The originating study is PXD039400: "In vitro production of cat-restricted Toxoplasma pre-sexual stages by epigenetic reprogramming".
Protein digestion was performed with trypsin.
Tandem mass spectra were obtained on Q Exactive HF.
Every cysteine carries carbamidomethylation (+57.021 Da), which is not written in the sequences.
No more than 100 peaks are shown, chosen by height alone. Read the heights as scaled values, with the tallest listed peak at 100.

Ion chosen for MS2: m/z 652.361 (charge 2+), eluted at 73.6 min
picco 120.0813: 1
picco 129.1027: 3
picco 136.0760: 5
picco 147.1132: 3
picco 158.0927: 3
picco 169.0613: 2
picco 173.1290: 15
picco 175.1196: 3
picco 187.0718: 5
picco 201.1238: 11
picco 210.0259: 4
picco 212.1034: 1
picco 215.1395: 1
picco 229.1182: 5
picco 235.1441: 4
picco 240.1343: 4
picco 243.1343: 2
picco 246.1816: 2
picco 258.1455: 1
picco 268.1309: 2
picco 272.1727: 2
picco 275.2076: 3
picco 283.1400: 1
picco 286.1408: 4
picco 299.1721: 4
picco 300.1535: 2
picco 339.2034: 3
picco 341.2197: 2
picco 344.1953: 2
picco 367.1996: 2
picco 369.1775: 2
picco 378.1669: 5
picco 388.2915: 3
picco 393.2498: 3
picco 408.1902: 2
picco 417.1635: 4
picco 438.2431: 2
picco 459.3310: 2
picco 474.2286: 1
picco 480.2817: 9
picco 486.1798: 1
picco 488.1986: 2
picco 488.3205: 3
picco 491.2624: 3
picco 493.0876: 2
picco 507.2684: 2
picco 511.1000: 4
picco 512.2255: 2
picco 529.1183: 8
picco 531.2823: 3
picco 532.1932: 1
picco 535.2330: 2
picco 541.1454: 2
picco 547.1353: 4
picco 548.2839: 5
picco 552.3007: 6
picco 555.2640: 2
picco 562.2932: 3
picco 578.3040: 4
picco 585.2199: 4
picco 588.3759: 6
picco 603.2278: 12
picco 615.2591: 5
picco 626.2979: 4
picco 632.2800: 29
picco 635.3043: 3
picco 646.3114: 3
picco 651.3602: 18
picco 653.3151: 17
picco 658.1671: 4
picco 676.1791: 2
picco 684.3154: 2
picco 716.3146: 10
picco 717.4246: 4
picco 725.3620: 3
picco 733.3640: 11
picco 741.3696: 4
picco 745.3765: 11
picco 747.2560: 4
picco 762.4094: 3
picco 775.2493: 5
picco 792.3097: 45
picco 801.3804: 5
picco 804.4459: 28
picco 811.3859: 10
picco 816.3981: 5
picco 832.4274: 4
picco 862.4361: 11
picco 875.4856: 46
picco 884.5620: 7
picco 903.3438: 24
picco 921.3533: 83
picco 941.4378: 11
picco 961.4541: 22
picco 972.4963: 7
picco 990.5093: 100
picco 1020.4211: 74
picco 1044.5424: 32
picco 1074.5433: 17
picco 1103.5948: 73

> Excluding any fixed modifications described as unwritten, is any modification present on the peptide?
None.

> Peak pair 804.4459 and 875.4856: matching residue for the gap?
Gap 71.0397: alanine (A), residue mass 71.0371.

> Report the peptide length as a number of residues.
Residues: 12.

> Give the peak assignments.
147.1132 = y1, 275.2076 = y2, 388.2915 = y3, 459.3310 = y4, 588.3759 = y5, 804.4459 = y7, 875.4856 = y8, 438.2431 = y8++, 990.5093 = y9, 1103.5948 = y10, 552.3007 = y10++, 201.1238 = b2, 129.1027 = y1-H2O, 972.4963 = y9-H2O, 173.1290 = a2, 300.1535 = int(LDA), 417.1635 = int(ASEE)

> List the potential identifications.
SLLDASEEAIKK
Reliability: confident